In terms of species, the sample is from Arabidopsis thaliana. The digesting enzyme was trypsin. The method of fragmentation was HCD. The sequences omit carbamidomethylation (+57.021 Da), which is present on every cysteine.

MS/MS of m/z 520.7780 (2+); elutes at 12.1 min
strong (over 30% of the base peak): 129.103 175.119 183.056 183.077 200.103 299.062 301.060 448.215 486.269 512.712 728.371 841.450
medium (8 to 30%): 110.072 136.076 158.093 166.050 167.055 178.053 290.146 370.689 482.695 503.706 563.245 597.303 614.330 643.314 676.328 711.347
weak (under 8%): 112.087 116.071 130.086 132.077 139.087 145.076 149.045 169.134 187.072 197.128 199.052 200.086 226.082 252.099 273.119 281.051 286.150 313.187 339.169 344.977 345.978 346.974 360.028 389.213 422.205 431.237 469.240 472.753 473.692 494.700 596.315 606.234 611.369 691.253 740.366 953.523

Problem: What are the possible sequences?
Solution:
1. AQLNQPVDR | 99%

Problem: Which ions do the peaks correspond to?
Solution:
immonium R-NH3 112.087
y1-NH3 158.093
int PV-CO 169.134
y1 175.119
b2-NH3 183.077
int PV 197.128
b2 200.103
y2-NH3 273.119
y2 290.146
b3 313.187
y3 389.213
y4-NH3 469.240
y4 486.269
y5-H2O 596.315
y5-NH3 597.303
y5 614.330
y6-NH3 711.347
y6 728.371
y7 841.450

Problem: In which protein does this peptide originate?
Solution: Triacylglycerol lipase OBL1 (OBL1, F4JFU8), residues 386 to 394; the same sequence is also encoded elsewhere (other genes: 1).

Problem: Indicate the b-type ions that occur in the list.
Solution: b2 and b3.

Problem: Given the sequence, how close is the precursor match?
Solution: Error +0.4 ppm vs. calculated m/z 520.7778.

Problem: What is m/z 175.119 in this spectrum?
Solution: m/z 175.119 is due to y1, that is, the last residue (R), charge 1+.